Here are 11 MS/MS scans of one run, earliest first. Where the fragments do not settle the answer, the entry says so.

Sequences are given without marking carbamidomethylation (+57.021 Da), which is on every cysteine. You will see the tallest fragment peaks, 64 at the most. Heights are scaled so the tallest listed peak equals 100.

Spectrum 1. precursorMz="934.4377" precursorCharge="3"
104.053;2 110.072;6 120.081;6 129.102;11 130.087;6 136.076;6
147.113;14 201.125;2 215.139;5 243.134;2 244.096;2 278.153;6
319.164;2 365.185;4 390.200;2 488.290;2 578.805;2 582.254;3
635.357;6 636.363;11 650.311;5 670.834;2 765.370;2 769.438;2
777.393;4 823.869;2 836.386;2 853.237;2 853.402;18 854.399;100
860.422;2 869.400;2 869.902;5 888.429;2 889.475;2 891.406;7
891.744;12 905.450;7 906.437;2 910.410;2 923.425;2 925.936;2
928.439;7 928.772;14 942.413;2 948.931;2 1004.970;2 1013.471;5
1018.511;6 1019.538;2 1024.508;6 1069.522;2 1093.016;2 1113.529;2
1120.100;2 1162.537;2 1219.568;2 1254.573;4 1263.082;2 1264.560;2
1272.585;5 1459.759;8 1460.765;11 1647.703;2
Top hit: LQRELEEQMDMNEHLQGQLNSMK - good
Fragment assignments:
ion	m/z
imm(M)	104.053
imm(H)	110.072
y1-18	129.102
y1-17	130.087
y1	147.113
y2	278.153
y3	365.185
y13(2+)	765.370
y7	777.393
y8-17	888.429
y8	905.450
p-18(3+)	928.439
p-18(3+) 13C	928.772
b15(2+)	948.931
b10-18	1254.573
b10	1272.585

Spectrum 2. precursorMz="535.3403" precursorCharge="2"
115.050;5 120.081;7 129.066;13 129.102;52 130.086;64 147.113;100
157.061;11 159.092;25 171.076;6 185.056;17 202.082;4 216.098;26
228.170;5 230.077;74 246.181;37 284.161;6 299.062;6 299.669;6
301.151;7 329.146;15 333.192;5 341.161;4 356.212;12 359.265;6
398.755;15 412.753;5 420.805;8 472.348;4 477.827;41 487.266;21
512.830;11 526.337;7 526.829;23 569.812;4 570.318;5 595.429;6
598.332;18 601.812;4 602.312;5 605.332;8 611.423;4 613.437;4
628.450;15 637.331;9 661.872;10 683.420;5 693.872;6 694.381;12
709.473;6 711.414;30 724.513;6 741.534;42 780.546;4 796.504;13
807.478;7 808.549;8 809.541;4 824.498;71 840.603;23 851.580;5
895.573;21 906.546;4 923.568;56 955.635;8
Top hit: N(+0.98)NVIRLLVK - tentative; or NN(+0.98)VIRLLVK - tentative
Same sequence; the site is what is uncertain.
Fragment assignments under the best match:
ion	m/z
y1-18	129.102
y1-17	130.086
y1	147.113
a2	202.082
y2-18	228.170
b2	230.077
y2	246.181
b5(2+)	299.669
a3	301.151
b3	329.146
b6(2+)	356.212
y3	359.265
b7(2+)	412.753
y7(2+)	420.805
y4	472.348
y8(2+)	477.827
p-18(2+)	526.337
p-17(2+)	526.829
b5	598.332
y5-17	611.423
y5	628.450
a6	683.420
b6	711.414
y6-17	724.513
y6	741.534
a7	796.504
b7-17	807.478
b7	824.498
y7	840.603
a8	895.573
b8-17	906.546
b8	923.568

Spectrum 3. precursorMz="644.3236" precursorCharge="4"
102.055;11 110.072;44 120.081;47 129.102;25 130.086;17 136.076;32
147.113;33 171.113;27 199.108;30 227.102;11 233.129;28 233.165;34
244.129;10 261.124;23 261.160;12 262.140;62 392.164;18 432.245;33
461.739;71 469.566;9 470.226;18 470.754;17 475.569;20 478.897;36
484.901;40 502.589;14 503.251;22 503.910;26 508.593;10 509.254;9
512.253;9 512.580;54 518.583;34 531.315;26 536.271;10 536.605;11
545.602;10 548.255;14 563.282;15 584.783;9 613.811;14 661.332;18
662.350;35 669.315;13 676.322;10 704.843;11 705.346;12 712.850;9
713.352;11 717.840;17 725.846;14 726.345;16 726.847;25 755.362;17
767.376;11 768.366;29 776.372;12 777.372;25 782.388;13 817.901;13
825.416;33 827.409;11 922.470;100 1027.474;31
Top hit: TPEELQAERNFHTVPYMVGIN(+0.98)K - firm
Fragment assignments:
ion	m/z
imm(E)	102.055
imm(H)	110.072
imm(F)	120.081
y1-18	129.102
y1-17	130.086
imm(Y)	136.076
y1	147.113
a2	171.113
b2	199.108
internal-PE	227.102
internal-PY-28	233.129
y2-18	244.129
internal-PY	261.124
y2	262.140
internal-PYM	392.164
y4	432.245
y8(2+)	461.739
b12(3+)	484.901
b13(3+)	518.583
y5	531.315
internal-PYMVG	548.255
b10(2+)	584.783
y6	662.350
b12-18(2+)	717.840
b12(2+)	726.847
b13-18(2+)	768.366
b13(2+)	777.372
b14-18(2+)	817.901
y7	825.416
y8	922.470

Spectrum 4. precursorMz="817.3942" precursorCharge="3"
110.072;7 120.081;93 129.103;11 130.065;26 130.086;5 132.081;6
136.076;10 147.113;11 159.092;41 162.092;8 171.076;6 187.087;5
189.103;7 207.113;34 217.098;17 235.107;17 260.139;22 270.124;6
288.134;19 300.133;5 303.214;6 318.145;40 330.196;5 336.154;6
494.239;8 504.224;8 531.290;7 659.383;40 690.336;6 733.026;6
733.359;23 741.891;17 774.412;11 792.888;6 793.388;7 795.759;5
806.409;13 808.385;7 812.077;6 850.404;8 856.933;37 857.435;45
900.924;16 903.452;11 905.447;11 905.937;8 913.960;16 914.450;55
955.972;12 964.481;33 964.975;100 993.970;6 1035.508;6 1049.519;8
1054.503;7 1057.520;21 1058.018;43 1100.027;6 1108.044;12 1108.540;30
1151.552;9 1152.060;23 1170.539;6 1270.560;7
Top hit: FSTWTN(+0.98)TEFRYLEDGGLERK - firm
Fragment assignments:
ion	m/z
imm(F)	120.081
y1-18	129.103
y1-17	130.086
imm(Y)	136.076
y1	147.113
imm(W)	159.092
a2	207.113
b2-18	217.098
b2	235.107
internal-TW-28	260.139
internal-TW-18	270.124
internal-TW	288.134
y2	303.214
b3-18	318.145
y6(2+)	330.196
b3	336.154
b4-18	504.224
y6	659.383
y12(2+)	741.891
y7	774.412
y13(2+)	806.409
y14(2+)	856.933
y14(2+) 13C	857.435
y8	903.452
y15-18(2+)	905.447
y15-17(2+)	905.937
y15(2+)	914.450
y16-18(2+)	955.972
y16(2+)	964.975
y17(2+)	1058.018
y18-17(2+)	1100.027
y18(2+)	1108.540
y19(2+)	1152.060

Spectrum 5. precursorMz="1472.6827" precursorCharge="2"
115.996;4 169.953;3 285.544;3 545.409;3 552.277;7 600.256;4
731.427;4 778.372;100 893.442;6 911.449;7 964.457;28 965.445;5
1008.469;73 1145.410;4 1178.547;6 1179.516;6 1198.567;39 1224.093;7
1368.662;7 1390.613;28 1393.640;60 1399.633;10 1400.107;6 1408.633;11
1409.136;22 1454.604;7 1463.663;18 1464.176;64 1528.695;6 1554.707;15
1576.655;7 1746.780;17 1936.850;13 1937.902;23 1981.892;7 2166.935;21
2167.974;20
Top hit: FWANFARNGNPN(+0.98)GEGLPHWPEYNQK - fair; or FWANFARN(+0.98)GNPNGEGLPHWPEYNQK - speculative
Same sequence; the site is what is uncertain.
Fragment assignments under the best match:
ion	m/z
y4	552.277
y6	778.372
b7	893.442
y7	964.457
b10	1178.547
y9	1198.567
y11	1368.662
b12	1390.613
b24(2+)	1399.633
p-18(2+)	1463.663
p-17(2+)	1464.176
y13	1554.707
b16	1746.780
y17	1937.902

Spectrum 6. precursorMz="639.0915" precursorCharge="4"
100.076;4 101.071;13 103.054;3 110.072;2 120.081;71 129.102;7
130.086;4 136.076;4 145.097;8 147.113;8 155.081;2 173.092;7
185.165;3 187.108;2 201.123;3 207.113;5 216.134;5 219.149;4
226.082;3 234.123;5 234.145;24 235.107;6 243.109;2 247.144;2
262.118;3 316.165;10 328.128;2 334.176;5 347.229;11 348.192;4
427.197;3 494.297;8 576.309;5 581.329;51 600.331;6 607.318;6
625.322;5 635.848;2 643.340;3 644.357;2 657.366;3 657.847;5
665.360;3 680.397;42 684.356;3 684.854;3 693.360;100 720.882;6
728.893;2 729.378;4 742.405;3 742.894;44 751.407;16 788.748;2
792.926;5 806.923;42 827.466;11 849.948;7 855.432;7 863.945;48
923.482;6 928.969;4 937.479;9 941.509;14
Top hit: ATASRLVTQRDADVQNFVSFISK - firm
Fragment assignments:
ion	m/z
imm(Q)	101.071
imm(F)	120.081
y1-18	129.102
y1-17	130.086
a2	145.097
y1	147.113
b2-18	155.081
b2	173.092
internal-VS	187.108
internal-VT	201.123
internal-SF-28	207.113
a3	216.134
internal-FV-28	219.149
internal-NF-28	234.123
y2	234.145
internal-SF	235.107
internal-QN	243.109
internal-FV	247.144
internal-NF	262.118
internal-FVS-18	316.165
internal-FVS	334.176
y3	347.229
internal-SFI	348.192
y4	494.297
y5	581.329
b11(2+)	600.331
b17(3+)	625.322
b12(2+)	635.848
y6	680.397
b13-18(2+)	684.356
b13-18(2+) 13C	684.854
b13(2+)	693.360
b14(2+)	742.894
b15(2+)	806.923
y7	827.466
b16-17(2+)	855.432
b16(2+)	863.945
b17-17(2+)	928.969
b17(2+)	937.479
y8	941.509

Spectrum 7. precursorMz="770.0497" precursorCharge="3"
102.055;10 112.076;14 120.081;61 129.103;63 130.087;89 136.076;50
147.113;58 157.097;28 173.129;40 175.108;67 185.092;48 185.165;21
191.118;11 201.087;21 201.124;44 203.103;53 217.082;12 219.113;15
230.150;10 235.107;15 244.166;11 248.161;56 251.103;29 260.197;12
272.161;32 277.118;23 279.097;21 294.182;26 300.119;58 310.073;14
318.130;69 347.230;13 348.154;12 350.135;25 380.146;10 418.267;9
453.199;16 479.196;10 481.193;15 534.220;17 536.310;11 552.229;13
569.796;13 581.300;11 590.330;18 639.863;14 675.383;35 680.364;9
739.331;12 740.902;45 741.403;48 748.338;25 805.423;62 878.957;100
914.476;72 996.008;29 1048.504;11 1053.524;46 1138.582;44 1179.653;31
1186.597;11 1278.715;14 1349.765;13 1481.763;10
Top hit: TTDYAFEMAVSNIRYGAAVTK - firm
Fragment assignments:
ion	m/z
imm(E)	102.055
imm(F)	120.081
y1-18	129.103
y1-17	130.087
imm(Y)	136.076
y1	147.113
a2	175.108
b2-18	185.092
internal-AF-28	191.118
y4-17(2+)	201.124
b2	203.103
internal-TD	217.082
internal-AF	219.113
y2-18	230.150
internal-YA	235.107
y2	248.161
internal-DY-28	251.103
internal-AVT	272.161
internal-FE	277.118
internal-DY	279.097
b3-18	300.119
b3	318.130
y3	347.230
internal-AFE	348.154
internal-DYA	350.135
internal-TDY	380.146
y4	418.267
a4	453.199
internal-AFEM	479.196
b4	481.193
b5-18	534.220
b5	552.229
y11(2+)	590.330
y12(2+)	639.863
y13(2+)	675.383
y14(2+)	740.902
y14(2+) 13C	741.403
y15(2+)	805.423
y16(2+)	878.957
y17(2+)	914.476
y18(2+)	996.008
y19(2+)	1053.524
y11	1179.653
y12	1278.715
y13	1349.765

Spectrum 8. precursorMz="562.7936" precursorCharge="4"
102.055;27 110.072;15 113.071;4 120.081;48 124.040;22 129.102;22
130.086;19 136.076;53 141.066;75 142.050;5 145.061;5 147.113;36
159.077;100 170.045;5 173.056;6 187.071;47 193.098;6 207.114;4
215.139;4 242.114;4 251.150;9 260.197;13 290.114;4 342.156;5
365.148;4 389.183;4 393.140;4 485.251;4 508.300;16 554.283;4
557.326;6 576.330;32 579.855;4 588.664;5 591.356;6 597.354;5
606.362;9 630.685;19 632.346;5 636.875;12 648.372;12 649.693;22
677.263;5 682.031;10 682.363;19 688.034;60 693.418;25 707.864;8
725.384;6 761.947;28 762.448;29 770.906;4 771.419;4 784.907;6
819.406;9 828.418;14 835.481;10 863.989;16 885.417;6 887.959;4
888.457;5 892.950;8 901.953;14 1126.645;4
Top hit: GEN(+0.98)GYGFHLNAIRGLPGSFIK - firm
Fragment assignments:
ion	m/z
imm(E)	102.055
imm(H)	110.072
imm(F)	120.081
y1-18	129.102
y1-17	130.086
imm(Y)	136.076
internal-GS	145.061
y1	147.113
a2	159.077
internal-N(+0.98)G	173.056
b2	187.071
internal-PGS	242.114
internal-HL	251.150
y2	260.197
internal-GFH	342.156
internal-PGSF	389.183
internal-N(+0.98)GYG	393.140
y14(3+)	508.300
y15(3+)	557.326
y16(3+)	576.330
y11(2+)	579.855
y17(3+)	630.685
y12(2+)	636.875
y6	648.372
y18(3+)	649.693
y19(3+)	688.034
y13(2+)	693.418
y14(2+)	761.947
y14(2+) 13C	762.448
y15(2+)	835.481
y16(2+)	863.989

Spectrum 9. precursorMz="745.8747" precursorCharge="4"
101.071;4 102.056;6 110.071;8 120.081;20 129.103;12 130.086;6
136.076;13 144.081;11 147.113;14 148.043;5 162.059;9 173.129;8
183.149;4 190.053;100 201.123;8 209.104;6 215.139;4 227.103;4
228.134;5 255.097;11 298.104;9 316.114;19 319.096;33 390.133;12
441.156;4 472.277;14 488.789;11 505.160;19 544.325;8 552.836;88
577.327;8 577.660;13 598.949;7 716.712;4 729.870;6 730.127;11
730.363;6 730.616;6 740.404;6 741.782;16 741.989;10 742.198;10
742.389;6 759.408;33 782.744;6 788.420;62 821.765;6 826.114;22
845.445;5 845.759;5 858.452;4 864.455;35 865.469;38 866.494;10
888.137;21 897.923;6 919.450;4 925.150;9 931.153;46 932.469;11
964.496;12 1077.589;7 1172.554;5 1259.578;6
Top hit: (+42.01)-M(+15.99)EADLSGFNIDAPRWDQRTFLGRVK - good
Fragment assignments:
ion	m/z
imm(Q)	101.071
imm(E)	102.056
imm(F)	120.081
y1-18	129.103
y1-17	130.086
y1	147.113
a1	162.059
internal-LS-28	173.129
b1	190.053
internal-LS	201.123
internal-NI	228.134
b2-64	255.097
internal-EAD-18	298.104
internal-EAD	316.114
b2	319.096
b3	390.133
b4	505.160
y9-17(2+)	544.325
y9(2+)	552.836
y14(3+)	577.327
y14(3+) 13C	577.660
y18(3+)	740.404
y19(3+)	759.408
y20(3+)	788.420
y21(3+)	826.114
y22(3+)	864.455
y23(3+)	888.137
y24(3+)	931.153

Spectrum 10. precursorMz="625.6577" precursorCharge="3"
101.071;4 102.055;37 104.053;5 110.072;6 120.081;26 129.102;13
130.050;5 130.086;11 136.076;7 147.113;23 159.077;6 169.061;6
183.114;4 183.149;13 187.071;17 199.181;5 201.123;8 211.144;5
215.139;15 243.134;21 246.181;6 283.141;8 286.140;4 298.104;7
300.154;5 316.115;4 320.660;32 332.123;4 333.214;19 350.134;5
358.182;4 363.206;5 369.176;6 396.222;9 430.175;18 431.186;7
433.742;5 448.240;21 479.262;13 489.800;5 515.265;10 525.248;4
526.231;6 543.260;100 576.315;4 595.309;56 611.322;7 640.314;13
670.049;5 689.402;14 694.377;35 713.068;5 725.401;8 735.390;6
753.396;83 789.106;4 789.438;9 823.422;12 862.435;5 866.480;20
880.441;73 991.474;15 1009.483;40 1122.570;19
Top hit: M(+15.99)PGQLPILEGEVFDSVK - firm
Fragment assignments:
ion	m/z
imm(Q)	101.071
imm(E)	102.055
imm(M)	104.053
imm(F)	120.081
y1-18	129.102
y1-17	130.086
y1	147.113
internal-EG-28	159.077
internal-EG-18	169.061
internal-LP-28	183.149
internal-EG	187.071
internal-LP	211.144
internal-LE-28	215.139
internal-LE	243.134
y2	246.181
internal-PGQ	283.141
internal-GEV	286.140
internal-EGE-18	298.104
internal-LEG	300.154
internal-EGE	316.115
internal-FDS-18	332.123
y3	333.214
internal-FDS	350.134
internal-PGQL	396.222
b4	430.175
y4	448.240
b5-64	479.262
a5	515.265
b5-18	525.248
b5-17	526.231
b5	543.260
b6-64	576.315
y5	595.309
b6	640.314
b7-64	689.402
y6	694.377
a7	725.401
b7-18	735.390
b7	753.396
y7	823.422
y8-18	862.435
b8	866.480
y8	880.441
y9-18	991.474
y9	1009.483
y10	1122.570

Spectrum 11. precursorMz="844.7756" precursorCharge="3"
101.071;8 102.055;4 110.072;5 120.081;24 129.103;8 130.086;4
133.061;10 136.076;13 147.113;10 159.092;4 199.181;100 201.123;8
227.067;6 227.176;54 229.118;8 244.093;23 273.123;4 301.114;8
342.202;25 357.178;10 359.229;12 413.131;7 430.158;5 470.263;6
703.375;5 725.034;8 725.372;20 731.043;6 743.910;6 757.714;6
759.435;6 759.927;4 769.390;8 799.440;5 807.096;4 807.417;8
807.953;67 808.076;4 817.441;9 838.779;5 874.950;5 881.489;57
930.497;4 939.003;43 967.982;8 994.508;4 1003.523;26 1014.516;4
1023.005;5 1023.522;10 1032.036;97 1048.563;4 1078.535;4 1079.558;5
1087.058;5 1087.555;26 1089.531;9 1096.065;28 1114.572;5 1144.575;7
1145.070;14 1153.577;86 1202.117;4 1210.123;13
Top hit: ILDQGEDFPASEMTRIARLIEK - good
Fragment assignments:
ion	m/z
imm(Q)	101.071
imm(E)	102.055
imm(F)	120.081
y1-18	129.103
y1-17	130.086
y1	147.113
a2	199.181
internal-LD-28	201.123
b2	227.176
internal-LD	229.118
internal-DQ	244.093
internal-DQG	301.114
b3	342.202
internal-LDQ	357.178
internal-DQGE	430.158
b4	470.263
y19(3+)	731.043
y13(2+)	759.435
y20(3+)	769.390
y14-17(2+)	799.440
y14(2+)	807.953
p-18(3+)	838.779
y15(2+)	881.489
y16-17(2+)	930.497
y16(2+)	939.003
y17(2+)	1003.523
y18-17(2+)	1023.522
y18(2+)	1032.036
y19-18(2+)	1087.058
y19-17(2+)	1087.555
y19(2+)	1096.065
y20-18(2+)	1144.575
y20-17(2+)	1145.070
y20(2+)	1153.577
y21(2+)	1210.123

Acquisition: organism=Homo sapiens. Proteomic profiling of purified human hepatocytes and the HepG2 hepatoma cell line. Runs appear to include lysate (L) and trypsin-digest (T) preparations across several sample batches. Sample conditions: method: Q Exactive, LC-MS/MS. Protease: trypsin. Fragmentation | HCD.